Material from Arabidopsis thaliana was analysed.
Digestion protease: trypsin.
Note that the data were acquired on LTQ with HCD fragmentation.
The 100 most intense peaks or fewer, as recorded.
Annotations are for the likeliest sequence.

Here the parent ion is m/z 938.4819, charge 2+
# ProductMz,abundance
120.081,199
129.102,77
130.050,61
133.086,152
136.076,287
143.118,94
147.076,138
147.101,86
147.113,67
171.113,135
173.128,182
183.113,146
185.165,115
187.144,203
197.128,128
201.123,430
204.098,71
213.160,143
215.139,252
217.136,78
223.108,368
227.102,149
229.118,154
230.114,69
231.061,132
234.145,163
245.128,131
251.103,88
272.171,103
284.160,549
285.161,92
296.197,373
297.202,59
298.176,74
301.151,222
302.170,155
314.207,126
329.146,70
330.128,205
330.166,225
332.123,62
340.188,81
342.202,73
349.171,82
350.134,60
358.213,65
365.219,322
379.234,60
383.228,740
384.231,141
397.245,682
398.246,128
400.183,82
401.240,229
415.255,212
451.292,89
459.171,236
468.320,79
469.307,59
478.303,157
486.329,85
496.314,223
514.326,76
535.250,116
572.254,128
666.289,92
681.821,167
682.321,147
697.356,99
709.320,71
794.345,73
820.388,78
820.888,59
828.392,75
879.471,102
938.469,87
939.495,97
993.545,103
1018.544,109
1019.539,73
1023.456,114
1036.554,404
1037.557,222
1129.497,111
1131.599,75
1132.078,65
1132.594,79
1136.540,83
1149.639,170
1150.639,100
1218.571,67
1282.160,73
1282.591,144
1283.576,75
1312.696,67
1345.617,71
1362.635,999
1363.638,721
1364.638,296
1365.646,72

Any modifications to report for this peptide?
No, there is none to report.

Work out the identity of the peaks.
y1 (147.113); y2 (234.145); y3 (349.171); y4 (535.250); y5 (666.289); y6 (794.345); y8 (1023.456); y9 (1136.540); y11 (1362.635); y11^2 (681.821); b2 (201.123); b3 (314.207); b4 (415.255); b5 (514.326); y1-H2O (129.102); y11-NH3 (1345.617); b2-H2O (183.113); b3-H2O (296.197); b4-H2O (397.245); b5-H2O (496.314); a2 (173.128); a5 (486.329); int. SLT-H2O (284.160); int. TVP (298.176); int. SLT (302.170); int. PEL (340.188); int. SLTV (401.240); int. SLT-H2O M+1 (285.161); b3-H2O M+1 (297.202); b4-H2O M+1 (398.246); y11^2 M+1 (682.321); y11 M+1 (1363.638); y11 M+2 (1364.638); y11 M+3 (1365.646)

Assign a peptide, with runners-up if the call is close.
1. ISLTVPELTQQMWDSK | 0.99

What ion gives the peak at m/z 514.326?
The peak at m/z 514.326 is the ion b5, which here means the first 5 residues (ISLTV), charge 1+.

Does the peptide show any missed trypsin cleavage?
It has none.

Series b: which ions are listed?
b2, b3, b4 and b5.